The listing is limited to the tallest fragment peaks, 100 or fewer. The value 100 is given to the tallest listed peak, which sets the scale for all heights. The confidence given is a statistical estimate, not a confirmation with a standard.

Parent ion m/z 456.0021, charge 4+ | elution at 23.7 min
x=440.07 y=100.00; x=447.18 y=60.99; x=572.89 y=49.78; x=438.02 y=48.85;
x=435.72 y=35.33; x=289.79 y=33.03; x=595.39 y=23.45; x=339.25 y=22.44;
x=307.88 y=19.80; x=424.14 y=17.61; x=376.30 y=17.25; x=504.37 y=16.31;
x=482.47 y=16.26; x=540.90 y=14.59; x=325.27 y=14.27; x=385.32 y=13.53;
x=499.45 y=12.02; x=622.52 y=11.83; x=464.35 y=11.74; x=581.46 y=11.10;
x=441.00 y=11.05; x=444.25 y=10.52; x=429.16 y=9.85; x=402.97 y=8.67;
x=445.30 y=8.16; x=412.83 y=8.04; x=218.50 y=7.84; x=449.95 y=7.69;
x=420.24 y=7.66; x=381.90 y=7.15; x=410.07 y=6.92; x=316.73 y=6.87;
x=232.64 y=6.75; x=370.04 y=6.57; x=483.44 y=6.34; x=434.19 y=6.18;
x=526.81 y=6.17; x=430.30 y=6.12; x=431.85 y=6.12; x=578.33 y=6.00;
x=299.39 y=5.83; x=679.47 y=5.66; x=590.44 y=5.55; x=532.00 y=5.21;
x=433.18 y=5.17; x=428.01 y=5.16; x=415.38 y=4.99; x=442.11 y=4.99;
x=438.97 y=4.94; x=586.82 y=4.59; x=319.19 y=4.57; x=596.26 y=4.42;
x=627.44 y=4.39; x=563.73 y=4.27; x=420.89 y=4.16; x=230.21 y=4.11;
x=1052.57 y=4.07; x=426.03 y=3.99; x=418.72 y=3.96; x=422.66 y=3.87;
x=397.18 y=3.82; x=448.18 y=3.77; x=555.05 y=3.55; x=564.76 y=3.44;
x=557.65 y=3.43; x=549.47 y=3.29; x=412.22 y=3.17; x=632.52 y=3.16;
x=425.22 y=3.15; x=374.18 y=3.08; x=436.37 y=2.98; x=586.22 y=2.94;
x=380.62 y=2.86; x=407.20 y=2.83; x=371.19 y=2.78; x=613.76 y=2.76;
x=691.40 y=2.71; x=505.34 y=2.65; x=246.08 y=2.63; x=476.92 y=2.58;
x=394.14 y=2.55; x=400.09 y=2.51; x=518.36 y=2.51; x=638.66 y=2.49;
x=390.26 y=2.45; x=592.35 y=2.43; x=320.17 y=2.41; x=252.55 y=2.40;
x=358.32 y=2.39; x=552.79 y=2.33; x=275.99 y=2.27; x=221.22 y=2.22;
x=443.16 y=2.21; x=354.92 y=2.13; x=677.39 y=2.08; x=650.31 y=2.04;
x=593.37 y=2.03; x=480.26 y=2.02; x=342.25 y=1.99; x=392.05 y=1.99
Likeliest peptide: (tmt)-PHNVM(ox)IDHQQK(tmt)
Confidence: 0.99
Other contenders: -
Precursor error: +1.3 ppm
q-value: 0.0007
Observed mass: 1819.979 Da
Labelled peaks: 440.07 b9(3+), 572.89 y7(2+), 289.79 b3(2+), 595.39 b8(2+), 339.25 b4(2+), 376.30 y1, 504.37 y2, 385.32 y4(2+), 499.45 y6(2+), 622.52 y8(2+), 464.35 b2, 412.83 b5(2+), 578.33 b3, 1052.57 b7, 632.52 y3, 505.34 y2 M+1, 677.39 b4

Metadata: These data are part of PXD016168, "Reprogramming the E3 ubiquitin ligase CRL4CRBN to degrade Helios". Organism(s): Homo sapiens. Experimental condition: run type: fraction series; strain: Jurkat; material: cells; health: T-cell acute lymphoblastic leukemia cell line; time: 4 hours; tmt channels: vehicle (DMSO) x3, ALV1 1 µM, ALV2 1 µM; fraction: 13. The protease used was trypsin. Instrument: Orbitrap Fusion Lumos, CID. Fragment m/z values are accurate only to about 0.5.